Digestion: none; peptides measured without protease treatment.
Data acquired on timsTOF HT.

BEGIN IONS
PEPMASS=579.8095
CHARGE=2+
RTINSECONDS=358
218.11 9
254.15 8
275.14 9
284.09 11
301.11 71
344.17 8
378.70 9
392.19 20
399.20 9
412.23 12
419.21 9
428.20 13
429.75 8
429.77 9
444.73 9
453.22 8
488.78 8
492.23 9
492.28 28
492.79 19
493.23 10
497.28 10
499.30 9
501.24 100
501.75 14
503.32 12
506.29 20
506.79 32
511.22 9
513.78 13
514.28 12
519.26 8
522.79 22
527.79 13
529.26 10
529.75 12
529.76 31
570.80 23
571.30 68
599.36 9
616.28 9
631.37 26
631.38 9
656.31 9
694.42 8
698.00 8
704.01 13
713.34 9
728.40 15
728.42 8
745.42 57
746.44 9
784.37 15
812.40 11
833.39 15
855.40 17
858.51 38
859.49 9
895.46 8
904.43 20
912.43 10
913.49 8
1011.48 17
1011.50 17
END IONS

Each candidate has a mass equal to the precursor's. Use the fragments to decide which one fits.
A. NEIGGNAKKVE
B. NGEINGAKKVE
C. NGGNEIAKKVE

Answer: B (NGEINGAKKVE). Tally of matched b and y ions: 5 for A, 9 for B and 4 for C.

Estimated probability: 99%
Interpreted peaks:
| m/z | ion |
|---|---|
| 284.09 | b3-NH3 |
| 301.11 | b3 |
| 429.75 | y8^2 |
| 497.28 | b10-H2O^2 |
| 503.32 | y4 |
| 506.29 | b10^2 |
| 511.22 | b5-NH3 |
| 513.78 | y10-H2O^2 |
| 514.28 | y10-NH3^2 |
| 522.79 | y10^2 |
| 570.80 | prec-H2O^2 |
| 571.30 | prec-NH3^2 |
| 631.37 | y6 |
| 656.31 | b7 |
| 728.40 | y7-NH3 |
| 745.42 | y7 |
| 858.51 | y8 |
| 895.46 | b9-NH3 |